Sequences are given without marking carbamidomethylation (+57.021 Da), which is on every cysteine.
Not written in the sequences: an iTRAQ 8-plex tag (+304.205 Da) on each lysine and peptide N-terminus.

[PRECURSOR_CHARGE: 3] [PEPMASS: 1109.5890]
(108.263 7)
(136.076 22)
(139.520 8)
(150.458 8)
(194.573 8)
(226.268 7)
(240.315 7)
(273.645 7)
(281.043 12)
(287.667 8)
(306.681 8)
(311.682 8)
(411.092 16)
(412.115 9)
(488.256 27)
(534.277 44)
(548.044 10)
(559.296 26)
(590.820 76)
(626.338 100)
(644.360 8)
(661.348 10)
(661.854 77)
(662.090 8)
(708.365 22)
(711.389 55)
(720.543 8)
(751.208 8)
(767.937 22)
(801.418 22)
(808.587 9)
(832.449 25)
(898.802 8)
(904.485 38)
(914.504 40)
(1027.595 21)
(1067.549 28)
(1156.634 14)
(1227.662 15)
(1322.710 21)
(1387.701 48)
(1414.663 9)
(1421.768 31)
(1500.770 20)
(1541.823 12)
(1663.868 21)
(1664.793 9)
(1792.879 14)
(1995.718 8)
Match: M[Oxidation]GAGAPVYLAAVLEYLCAEILELAGNAAR (confidence 0.99)
Modified residues: oxidation on M1
Calculated mass: 3325.7357 Da
Mass error: +2.8 ppm
Explained intensity: 41%
Source protein: Histone H2A (PTTT1_LOCUS54845, A0A8J9X9J9)
Protein positions: 45-73
Observed mass: 3325.745 Da
Interpreted peaks:
488.256  y(5)
559.296  y(6)
801.418  y(8)
914.504  y(9)
1027.595  y(10)
1156.634  y(11)
1227.662  y(12)
1387.701  y(13)
1500.770  y(14)
1663.868  y(15)
1792.879  y(16)
708.365  b(5)
904.485  b(7)
1067.549  b(8)
1322.710  b(11)
1421.768  b(12)
136.076  Y immonium

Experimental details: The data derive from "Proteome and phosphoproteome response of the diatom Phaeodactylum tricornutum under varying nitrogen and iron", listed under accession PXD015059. Species: Phaeodactylum tricornutum. Recorded for this sample: material: cells. The sample was digested using trypsin. Instrument of acquisition: LTQ Orbitrap Velos.